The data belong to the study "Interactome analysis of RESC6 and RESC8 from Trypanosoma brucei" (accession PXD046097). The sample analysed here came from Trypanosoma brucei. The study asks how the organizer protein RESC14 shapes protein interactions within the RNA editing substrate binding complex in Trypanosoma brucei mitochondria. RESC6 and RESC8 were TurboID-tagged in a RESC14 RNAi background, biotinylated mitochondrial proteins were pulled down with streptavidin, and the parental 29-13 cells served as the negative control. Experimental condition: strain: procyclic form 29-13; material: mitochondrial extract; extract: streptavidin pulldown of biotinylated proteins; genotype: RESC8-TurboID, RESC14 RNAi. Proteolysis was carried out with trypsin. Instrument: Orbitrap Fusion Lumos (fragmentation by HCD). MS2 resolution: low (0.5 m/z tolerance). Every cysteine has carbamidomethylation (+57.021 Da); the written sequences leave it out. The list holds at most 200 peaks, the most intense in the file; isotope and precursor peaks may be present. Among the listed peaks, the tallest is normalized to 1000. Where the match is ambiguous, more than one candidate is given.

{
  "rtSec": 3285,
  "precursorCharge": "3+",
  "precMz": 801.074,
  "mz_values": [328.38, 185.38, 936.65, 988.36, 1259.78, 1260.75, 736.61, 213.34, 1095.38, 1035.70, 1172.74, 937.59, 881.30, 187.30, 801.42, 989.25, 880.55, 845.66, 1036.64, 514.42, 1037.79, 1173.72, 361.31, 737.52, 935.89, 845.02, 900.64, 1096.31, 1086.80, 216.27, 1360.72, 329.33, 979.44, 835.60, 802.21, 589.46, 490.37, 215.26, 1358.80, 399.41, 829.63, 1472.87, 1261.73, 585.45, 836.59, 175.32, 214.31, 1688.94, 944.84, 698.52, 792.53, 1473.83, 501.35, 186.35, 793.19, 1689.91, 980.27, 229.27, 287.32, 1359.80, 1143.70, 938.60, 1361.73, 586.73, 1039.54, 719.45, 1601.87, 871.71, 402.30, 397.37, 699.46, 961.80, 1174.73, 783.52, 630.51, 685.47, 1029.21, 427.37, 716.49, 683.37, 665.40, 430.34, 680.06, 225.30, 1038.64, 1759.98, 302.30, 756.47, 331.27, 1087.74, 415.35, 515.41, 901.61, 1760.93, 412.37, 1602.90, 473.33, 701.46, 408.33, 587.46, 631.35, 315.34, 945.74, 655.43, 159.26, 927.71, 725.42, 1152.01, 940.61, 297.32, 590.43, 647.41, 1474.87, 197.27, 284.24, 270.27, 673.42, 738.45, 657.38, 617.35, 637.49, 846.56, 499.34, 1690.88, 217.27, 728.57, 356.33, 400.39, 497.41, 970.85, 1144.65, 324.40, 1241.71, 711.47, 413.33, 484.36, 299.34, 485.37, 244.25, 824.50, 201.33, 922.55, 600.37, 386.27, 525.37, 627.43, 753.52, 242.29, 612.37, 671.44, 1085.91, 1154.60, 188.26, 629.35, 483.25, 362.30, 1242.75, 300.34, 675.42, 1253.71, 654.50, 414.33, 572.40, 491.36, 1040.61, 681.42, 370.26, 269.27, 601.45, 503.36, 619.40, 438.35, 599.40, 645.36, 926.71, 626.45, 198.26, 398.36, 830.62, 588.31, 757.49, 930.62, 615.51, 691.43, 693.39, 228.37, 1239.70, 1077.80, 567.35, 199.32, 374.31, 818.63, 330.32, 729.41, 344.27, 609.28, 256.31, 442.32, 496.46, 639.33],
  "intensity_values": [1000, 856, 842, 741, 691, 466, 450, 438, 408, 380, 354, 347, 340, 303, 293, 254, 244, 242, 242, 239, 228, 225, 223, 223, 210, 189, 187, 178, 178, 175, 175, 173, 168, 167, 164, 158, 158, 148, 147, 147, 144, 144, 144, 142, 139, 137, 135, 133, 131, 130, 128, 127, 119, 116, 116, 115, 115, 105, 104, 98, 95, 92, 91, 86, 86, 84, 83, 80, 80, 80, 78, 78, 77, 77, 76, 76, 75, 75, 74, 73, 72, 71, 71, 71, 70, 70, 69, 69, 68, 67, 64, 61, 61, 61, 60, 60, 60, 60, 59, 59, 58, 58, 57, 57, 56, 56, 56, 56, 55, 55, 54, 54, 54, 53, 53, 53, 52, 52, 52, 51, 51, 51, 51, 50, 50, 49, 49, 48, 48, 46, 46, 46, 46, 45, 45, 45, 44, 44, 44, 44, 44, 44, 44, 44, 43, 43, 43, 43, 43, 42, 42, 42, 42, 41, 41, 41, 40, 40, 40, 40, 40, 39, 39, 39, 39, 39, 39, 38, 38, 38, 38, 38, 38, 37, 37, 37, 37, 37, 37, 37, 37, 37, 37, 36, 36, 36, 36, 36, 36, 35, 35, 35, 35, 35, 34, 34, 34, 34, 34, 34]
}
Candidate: VLDVSQASENVSHVTVFVEGER - high, 99%
Matched intensity: 50%; Source protein: RNA editing complex protein MP63 (Tb10.6k15.2310, Q38AE3); Protein positions: 499-520; Observed mass: 2400.200 Da; Order not shown by the fragments: V1-L2, G20-E21
Matched peaks: [(175.32, "y1"), (185.38, "a2"), (213.34, "b2"), (287.32, "y2-NH3"), (328.38, "b3"), (361.31, "y3"), (362.30, "y3 M+1"), (399.41, "a4"), (427.37, "b4"), (490.37, "y4"), (491.36, "y4 M+1"), (496.46, "b5-H2O"), (514.42, "b5"), (515.41, "b5 M+1"), (589.46, "y5"), (590.43, "y5 M+1"), (719.45, "y6-NH3"), (736.61, "y6"), (737.52, "y6 M+1"), (792.53, "y14-H2O++"), (835.60, "y7"), (845.02, "y15++"), (871.71, "y16-H2O++"), (880.55, "y16++"), (936.65, "y8"), (937.59, "y8 M+1"), (944.84, "y17++"), (988.36, "y18++"), (1035.70, "y9"), (1036.64, "y9 M+1"), (1095.38, "y20++"), (1172.74, "y10"), (1173.72, "y10 M+1"), (1259.78, "y11"), (1260.75, "y11 M+1"), (1358.80, "y12"), (1359.80, "y12 M+1"), (1472.87, "y13"), (1473.83, "y13 M+1"), (1601.87, "y14"), (1602.90, "y14 M+1"), (1688.94, "y15"), (1689.91, "y15 M+1"), (1759.98, "y16"), (1760.93, "y16 M+1")]